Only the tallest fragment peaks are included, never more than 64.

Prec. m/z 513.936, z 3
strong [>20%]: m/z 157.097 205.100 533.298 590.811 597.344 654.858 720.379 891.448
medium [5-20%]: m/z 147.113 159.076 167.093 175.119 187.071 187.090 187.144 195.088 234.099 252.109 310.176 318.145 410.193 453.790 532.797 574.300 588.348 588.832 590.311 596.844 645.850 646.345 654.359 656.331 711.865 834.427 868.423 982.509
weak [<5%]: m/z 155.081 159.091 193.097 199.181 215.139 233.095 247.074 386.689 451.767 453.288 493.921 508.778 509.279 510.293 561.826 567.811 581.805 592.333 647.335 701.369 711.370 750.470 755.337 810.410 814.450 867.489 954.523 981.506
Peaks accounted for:
147.11  y1 +K
310.18  y2 +Y
453.29  y7(2+)
596.84  y10(2+) +ASE
654.36  y11(2+) +D
233.10  b2 +TM
645.85  y11-NH3(2+)
711.37  y12-NH3(2+)
205.10  a2
711.87  y12-NH3(2+) 13C
Peptide candidates:
- TMDASERGRLLYK - 90%
Formula: C65H110N20O21S
Theoretical neutral mass: 1538.7875 Da
Intensity explained: 15%
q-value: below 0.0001
Species: Equus caballus
Measured neutral mass: 1538.786 Da
Residues whose order the peaks leave open: T1-M2, A4-E6, R7-L11

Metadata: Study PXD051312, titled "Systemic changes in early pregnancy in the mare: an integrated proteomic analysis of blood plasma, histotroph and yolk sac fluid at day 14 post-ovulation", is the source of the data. The sample under study is from Equus caballus. Proteins were digested with trypsin. Fragmentation used: HCD.